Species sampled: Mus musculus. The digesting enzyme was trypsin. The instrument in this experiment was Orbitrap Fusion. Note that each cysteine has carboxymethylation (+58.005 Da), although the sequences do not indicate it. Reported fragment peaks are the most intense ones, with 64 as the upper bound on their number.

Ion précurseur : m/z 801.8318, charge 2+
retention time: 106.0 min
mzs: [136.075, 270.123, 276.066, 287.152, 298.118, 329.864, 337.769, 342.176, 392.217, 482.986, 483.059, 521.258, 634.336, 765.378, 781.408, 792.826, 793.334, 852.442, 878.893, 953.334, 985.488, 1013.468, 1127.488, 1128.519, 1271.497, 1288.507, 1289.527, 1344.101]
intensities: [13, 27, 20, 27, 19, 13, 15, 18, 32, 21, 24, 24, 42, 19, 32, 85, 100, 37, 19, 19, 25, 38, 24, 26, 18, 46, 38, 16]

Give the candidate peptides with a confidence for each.
QWCNCAFLESSAK
Confidence in the match: 99%

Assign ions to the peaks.
276.066 int CN | 287.152 a2 | 298.118 b2-NH3 | 392.217 y4 | 521.258 y5 | 634.336 y6 | 781.408 y7 | 792.826 precursor-H2O++ | 793.334 precursor-NH3++ | 852.442 y8 | 1013.468 y9 | 1127.488 y10 | 1271.497 y11-NH3 | 1288.507 y11

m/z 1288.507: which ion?
Ion: y11. m/z: 1288.507. Corresponds to the last 11 residues (CNCAFLESSAK), charge 1+.